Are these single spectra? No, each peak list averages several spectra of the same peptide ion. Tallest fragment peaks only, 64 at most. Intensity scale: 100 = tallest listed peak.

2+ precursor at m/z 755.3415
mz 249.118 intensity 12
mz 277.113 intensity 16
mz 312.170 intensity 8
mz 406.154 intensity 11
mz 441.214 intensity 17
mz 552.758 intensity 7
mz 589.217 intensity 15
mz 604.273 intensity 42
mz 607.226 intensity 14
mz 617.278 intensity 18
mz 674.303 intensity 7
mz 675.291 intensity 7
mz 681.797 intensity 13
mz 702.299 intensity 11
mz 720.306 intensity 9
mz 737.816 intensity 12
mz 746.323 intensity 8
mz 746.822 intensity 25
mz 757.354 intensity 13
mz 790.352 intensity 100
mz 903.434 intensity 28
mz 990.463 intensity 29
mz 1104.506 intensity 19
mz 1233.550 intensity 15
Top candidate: FEENSIWYEHR
Confidence: 99%
Modifications: none
Matched intensity: 92%
Peaks accounted for:
mz 249.118 intensity 12 <a2>
mz 277.113 intensity 16 <b2>
mz 312.170 intensity 8 <y2>
mz 406.154 intensity 11 <b3>
mz 441.214 intensity 17 <y3>
mz 552.758 intensity 7 <y8 2+>
mz 589.217 intensity 15 <b5-H2O>
mz 604.273 intensity 42 <y4>
mz 607.226 intensity 14 <b5>
mz 617.278 intensity 18 <y9 2+>
mz 674.303 intensity 7 <unassigned>
mz 675.291 intensity 7 <unassigned>
mz 681.797 intensity 13 <y10 2+>
mz 702.299 intensity 11 <b6-H2O>
mz 720.306 intensity 9 <b6>
mz 737.816 intensity 12 <unassigned>
mz 746.323 intensity 8 <parent-H2O 2+>
mz 746.822 intensity 25 <parent-NH3 2+>
mz 757.354 intensity 13 <unassigned>
mz 790.352 intensity 100 <y5>
mz 903.434 intensity 28 <y6>
mz 990.463 intensity 29 <y7>
mz 1104.506 intensity 19 <y8>
mz 1233.550 intensity 15 <y9>

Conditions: This one is from Zea mays. Fragmentation type: CID.